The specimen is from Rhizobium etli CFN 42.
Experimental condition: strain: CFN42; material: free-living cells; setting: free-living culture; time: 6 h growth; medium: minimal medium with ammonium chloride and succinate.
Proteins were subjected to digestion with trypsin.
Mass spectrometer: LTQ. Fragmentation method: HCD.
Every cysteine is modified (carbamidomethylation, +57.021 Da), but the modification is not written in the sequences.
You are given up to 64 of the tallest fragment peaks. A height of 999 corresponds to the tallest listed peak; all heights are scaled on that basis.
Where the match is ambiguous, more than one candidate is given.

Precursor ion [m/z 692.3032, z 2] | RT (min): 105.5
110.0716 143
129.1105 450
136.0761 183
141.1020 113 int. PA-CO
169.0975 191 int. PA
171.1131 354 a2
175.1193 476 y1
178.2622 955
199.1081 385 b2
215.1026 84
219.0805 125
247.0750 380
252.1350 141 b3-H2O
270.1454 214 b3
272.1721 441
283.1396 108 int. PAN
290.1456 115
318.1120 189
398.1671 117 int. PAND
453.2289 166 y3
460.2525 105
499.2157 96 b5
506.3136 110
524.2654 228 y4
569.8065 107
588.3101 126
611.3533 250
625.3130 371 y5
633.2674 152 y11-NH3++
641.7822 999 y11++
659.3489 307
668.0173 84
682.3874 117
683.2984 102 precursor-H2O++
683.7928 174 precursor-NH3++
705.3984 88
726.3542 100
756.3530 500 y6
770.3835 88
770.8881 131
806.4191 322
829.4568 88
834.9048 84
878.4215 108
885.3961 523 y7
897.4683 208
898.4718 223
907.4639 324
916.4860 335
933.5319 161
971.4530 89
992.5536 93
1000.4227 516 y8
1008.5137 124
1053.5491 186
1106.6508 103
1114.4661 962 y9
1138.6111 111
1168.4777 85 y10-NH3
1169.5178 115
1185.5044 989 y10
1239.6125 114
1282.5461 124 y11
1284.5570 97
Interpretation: TPANDEMTAFMR
Match confidence: secure
Could also be: none close
Intensity explained: 52%
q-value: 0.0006
Species: Rhizobium etli
Precursor neutral mass: 1382.592 Da
Stretches of unproven order: F10-M11
Probably co-isolated: MDASEAQTDAHSFAPLEPR (3+, m/z 691.65): b2 247.0750, y2 272.1721, b3 318.1120, y5 611.3533, y6 682.3874, y7 829.4568, y8 916.4860, y9 1053.5491, y11 1239.6125